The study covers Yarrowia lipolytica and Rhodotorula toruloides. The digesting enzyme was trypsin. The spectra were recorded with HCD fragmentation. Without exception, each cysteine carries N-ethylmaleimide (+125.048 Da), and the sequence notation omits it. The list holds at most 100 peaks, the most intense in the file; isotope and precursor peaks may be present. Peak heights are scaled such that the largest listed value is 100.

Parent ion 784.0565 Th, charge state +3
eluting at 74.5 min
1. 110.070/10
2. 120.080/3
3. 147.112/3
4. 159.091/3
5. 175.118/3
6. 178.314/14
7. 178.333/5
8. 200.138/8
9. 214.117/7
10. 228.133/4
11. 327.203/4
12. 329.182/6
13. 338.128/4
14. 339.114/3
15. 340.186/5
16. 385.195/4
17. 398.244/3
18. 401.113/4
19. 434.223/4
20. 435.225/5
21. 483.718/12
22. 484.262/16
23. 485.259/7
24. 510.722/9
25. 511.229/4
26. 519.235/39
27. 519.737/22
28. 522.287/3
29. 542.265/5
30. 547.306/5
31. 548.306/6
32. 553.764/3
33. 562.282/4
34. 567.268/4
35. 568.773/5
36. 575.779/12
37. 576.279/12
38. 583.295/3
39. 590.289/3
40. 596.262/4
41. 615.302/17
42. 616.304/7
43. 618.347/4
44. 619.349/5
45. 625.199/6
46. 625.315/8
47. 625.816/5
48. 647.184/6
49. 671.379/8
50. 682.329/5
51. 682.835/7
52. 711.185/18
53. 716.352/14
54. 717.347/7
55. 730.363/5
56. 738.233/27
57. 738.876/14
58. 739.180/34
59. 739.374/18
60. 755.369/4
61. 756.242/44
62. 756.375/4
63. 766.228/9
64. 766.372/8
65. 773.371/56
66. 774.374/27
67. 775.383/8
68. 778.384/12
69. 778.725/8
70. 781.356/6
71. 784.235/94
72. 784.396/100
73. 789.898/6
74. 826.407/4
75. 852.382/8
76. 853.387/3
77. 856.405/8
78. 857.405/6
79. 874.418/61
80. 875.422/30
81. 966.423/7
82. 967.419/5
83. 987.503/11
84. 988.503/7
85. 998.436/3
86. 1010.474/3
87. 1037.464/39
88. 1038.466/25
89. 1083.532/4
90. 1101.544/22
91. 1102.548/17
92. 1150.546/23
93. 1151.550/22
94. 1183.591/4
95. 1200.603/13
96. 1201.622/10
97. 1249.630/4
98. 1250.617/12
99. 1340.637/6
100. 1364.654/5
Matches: {"LDTHENAANAIVNLTGTM(+15.99)VHGR": "more likely than not", "LDTHENAANAIVNLTGTMVH(+15.99)GR": "less likely"}
The peaks do not settle the modification site.
Peak annotations under the best match: 110.070 is immonium H | 175.118 is y1+ | 200.138 is internal-NL-CO | 214.117 is internal-VN | 228.133 is internal-NL | 327.203 is internal-IVN | 329.182 is internal-NLT | 483.718 is b9++ | 510.722 is b10-NH3++ | 511.229 is b10-NH3++ M+1 | 519.235 is b10++ | 519.737 is b10++ M+1 | 542.265 is y10-H2O++ | 567.268 is b11-NH3++ | 575.779 is b11++ | 576.279 is b11++ M+1 | 596.262 is b5+ | 615.302 is y5+ | 616.304 is y5+ M+1 | 625.315 is b12++ | 625.816 is b12++ M+1 | 682.329 is b13++ | 682.835 is b13++ M+1 | 716.352 is y6+ | 730.363 is b14-NH3++ | 738.876 is b14++ | 739.374 is b14++ M+1 | 755.369 is y7-H2O+ | 773.371 is y7+ | 774.374 is y7+ M+1 | 775.383 is y7+ M+2 | 778.384 is p-NH3+++ | 778.725 is p-NH3+++ M+1 | 781.356 is b7+ | 852.382 is b8+ | 853.387 is b8+ M+1 | 856.405 is y8-H2O+ | 857.405 is y8-H2O+ M+1 | 874.418 is y8+ | 875.422 is y8+ M+1 | 966.423 is b9+ | 967.419 is b9+ M+1 | 987.503 is y9+ | 988.503 is y9+ M+1 | 1037.464 is b10+ | 1038.466 is b10+ M+1 | 1083.532 is y10-H2O+ | 1101.544 is y10+ | 1102.548 is y10+ M+1 | 1150.546 is b11+ | 1151.550 is b11+ M+1 | 1183.591 is y11-NH3+ | 1200.603 is y11+ | 1249.630 is b12+